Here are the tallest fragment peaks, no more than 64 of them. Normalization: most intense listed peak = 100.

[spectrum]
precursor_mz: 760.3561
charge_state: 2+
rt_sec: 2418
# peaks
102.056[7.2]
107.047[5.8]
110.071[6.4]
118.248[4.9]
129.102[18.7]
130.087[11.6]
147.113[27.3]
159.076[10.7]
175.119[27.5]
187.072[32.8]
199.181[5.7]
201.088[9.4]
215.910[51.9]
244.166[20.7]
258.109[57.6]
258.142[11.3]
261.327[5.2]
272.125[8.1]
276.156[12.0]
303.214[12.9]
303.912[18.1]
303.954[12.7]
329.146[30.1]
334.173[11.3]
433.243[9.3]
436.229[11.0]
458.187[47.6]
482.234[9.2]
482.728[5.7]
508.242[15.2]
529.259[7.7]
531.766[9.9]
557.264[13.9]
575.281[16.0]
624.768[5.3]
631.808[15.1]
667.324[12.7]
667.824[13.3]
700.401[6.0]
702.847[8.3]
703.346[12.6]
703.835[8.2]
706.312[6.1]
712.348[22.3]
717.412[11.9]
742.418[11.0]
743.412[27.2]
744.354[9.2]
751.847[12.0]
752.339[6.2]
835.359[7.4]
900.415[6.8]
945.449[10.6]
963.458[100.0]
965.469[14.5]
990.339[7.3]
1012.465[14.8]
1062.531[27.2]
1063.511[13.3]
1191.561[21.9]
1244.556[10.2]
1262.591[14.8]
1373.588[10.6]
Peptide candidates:
1. DAAAEVPSRDTMEK (secure)
Mods: none | Theoretical neutral mass: 1518.6984 Da | Precursor error: -0.5 ppm | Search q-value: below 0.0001 | Order taken from the database: P7-D10, T11-M12
Ion assignments: imm. E 102.06, y1-H2O 129.10, y1-NH3 130.09, y1 147.11, a2 159.08, b2 187.07, AE internal 201.09, b3 258.11, y2-H2O 258.14, AAE internal 272.13, y2 276.16, b4 329.15, b5 458.19, y8^2+ 482.23, y4 508.24, a6 529.26, y9^2+ 531.77, b6 557.26, y11^2+ 631.81, y12^2+ 667.32, y12^2+ isotope 667.82, y13^2+ 702.85, y13^2+ isotope 703.35, prec-NH3^2+ 751.85, y8-H2O 945.45, y8 963.46, b10 1012.47, y9 1062.53, y10 1191.56, b12 1244.56, y11 1262.59, b13 1373.59

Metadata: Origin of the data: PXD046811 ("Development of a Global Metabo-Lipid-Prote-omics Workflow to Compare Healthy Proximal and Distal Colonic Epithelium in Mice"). Sample from Mus musculus. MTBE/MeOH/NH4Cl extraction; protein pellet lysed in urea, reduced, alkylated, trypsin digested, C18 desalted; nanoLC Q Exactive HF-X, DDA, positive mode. Sample conditions: genotype: wild type; health: healthy. Digestion of the proteins employed trypsin. MS instrument: Q Exactive HF-X | fragmentation: HCD.